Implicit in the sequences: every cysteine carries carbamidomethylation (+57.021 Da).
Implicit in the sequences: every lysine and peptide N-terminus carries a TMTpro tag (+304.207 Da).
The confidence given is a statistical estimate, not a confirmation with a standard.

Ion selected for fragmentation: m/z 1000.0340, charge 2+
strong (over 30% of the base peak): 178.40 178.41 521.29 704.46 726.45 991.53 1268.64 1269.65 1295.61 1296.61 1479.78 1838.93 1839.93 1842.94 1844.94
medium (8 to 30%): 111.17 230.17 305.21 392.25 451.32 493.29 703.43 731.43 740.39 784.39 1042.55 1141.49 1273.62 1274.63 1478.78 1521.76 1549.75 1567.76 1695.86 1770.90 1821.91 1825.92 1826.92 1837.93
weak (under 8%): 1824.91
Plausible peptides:
- SEPIPESNDGPVK with a sodium ion in place of a proton (+21.982 Da) (unlocalised), probability 0.40
Measured neutral mass: 1998.053 Da
Ions assigned: 451.32 (y1+), 704.46 (y4+), 1268.64 (y9+), 1478.78 (y11+), 392.25 (b1+), 521.29 (b2+), 731.43 (b4+), 1295.61 (b9+), 493.29 (a2+), 703.43 (a4+), 991.53 (prec-NH3++), 305.21 (cleaved tag), 1269.65 (y9+ M+1), 1296.61 (b9+ M+1)

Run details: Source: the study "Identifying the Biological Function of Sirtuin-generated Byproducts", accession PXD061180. Organism(s): Homo sapiens. Conditions of this sample: strain: HCT116; material: cell lysate; extract: soluble fraction after 48-58 °C heat gradient; multiplexed treatments: water control, O-acetyl-ADP-ribose, ADP-ribose, nicotinamide, NAD, AMP (1 mM each). Enzyme used for proteolysis: trypsin. MS instrument: Orbitrap Fusion Lumos | fragmentation: HCD.